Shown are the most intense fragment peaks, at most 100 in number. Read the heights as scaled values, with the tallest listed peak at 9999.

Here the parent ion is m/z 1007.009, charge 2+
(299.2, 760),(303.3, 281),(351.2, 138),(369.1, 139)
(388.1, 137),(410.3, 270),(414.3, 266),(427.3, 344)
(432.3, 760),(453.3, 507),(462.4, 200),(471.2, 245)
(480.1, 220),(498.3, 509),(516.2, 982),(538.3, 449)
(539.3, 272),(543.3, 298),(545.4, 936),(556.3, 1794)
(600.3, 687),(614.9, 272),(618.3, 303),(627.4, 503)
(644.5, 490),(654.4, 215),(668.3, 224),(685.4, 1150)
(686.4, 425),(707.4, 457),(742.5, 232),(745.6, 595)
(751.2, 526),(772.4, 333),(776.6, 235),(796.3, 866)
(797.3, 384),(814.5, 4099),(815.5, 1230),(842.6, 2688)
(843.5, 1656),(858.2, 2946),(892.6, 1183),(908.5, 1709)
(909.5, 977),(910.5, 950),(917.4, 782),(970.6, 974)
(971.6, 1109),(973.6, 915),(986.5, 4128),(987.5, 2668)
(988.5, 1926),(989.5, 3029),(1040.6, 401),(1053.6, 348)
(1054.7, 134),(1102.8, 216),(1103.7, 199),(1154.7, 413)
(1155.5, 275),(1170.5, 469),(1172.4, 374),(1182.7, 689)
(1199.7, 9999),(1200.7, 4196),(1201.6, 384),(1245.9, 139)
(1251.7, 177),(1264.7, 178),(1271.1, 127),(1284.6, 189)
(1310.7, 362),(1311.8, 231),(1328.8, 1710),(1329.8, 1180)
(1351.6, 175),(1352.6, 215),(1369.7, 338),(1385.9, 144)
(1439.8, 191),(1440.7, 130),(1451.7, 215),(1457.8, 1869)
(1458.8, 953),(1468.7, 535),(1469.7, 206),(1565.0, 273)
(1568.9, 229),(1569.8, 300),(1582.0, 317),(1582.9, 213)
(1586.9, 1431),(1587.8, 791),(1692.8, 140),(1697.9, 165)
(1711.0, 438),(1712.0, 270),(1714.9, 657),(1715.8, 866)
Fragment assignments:
- 303.3: y3 +GVK
- 432.3: y4 +E
- 545.4: y5 +I
- 644.5: y6 +V
- 745.6: y7 +T
- 973.6: y9 +NN
- 1199.7: y11 +PE
- 1328.8: y12 +E
- 1457.8: y13 +E
- 1586.9: y14 +E
- 1714.9: y15 +K
- 858.2: y15²⁺
- 299.2: b2 +[Carbamidomethyl]-IQ
- 427.3: b3 +K
- 556.3: b4 +E
- 685.4: b5 +E
- 814.5: b6 +E
- 1040.6: b8 +PE
- 1154.7: b9 +N
- 1369.7: b11 +NT
- 1468.7: b12 +V
- 1582.0: b13 +I
- 1711.0: b14 +E
- 414.3: y4-H2O
- 627.4: y6-NH3
- 842.6: y8-NH3
- 1182.7: y11-NH3
- 1310.7: y12-H2O
- 1439.8: y13-H2O
- 1568.9: y14-H2O
- 1569.8: y14-NH3
- 410.3: b3-NH3
- 538.3: b4-H2O
- 796.3: b6-H2O
- 1352.6: b11-NH3
- 1451.7: b12-NH3
- 686.4: b5 isotope
- 797.3: b6-H2O isotope
- 815.5: b6 isotope
- 843.5: y8-NH3 isotope
- 1155.5: b9 isotope
- 1200.7: y11 isotope
- 1311.8: y12-H2O isotope
- 1329.8: y12 isotope
- 1458.8: y13 isotope
- 1469.7: b12 isotope
- 1582.9: b13 isotope
- 1587.8: y14 isotope
- 1712.0: b14 isotope
- 1715.8: y15 isotope
Matches:
1) [Carbamidomethyl]-IQKEEEPENNTVIEGVK - moderate

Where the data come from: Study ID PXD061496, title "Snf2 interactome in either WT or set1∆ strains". organism=Saccharomyces cerevisiae. Conditions of this sample: material: Snf2-GFP affinity purification; extract: GFP nanobody pull-down, in-gel trypsin digest. The digestion used trypsin. Measured on Orbitrap Fusion. Fragment tolerance: 0.5 m/z.